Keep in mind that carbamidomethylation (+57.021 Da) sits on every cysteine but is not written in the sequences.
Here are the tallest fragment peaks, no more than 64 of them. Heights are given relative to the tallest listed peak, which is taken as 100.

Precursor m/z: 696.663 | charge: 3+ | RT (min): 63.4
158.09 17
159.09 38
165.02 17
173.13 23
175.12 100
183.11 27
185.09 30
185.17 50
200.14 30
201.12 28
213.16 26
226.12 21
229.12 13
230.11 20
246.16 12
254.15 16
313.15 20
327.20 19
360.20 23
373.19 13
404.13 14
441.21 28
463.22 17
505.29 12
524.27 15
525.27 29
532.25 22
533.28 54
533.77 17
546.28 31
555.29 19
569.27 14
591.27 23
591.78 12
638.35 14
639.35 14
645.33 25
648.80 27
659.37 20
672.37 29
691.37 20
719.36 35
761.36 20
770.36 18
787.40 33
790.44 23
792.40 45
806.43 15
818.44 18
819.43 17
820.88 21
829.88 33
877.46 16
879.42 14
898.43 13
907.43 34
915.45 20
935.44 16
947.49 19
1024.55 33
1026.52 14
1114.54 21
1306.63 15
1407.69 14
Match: TTQVPQFILDDFIQNDR with a calcium ion in place of two protons (+37.947 Da); the site is not settled (40%) / something else (60%)
Neutral mass: 2086.967 Da
Peak assignments: 158.09 is y1-NH3, 175.12 is y1, 185.09 is b2-H2O, 313.15 is b3-H2O, 373.19 is internal PQF, 532.25 is y4, 645.33 is y5, 792.40 is y6, 820.88 is y13-H2O^2, 829.88 is y13^2, 879.42 is y14^2, 907.43 is y7

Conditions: Species: Homo sapiens. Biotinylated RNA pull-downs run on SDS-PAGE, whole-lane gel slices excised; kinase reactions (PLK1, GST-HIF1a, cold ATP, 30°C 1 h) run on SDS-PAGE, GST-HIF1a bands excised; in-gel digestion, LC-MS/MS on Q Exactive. The proteins had been digested by trypsin. The spectra come from Q Exactive, and fragmentation was by HCD.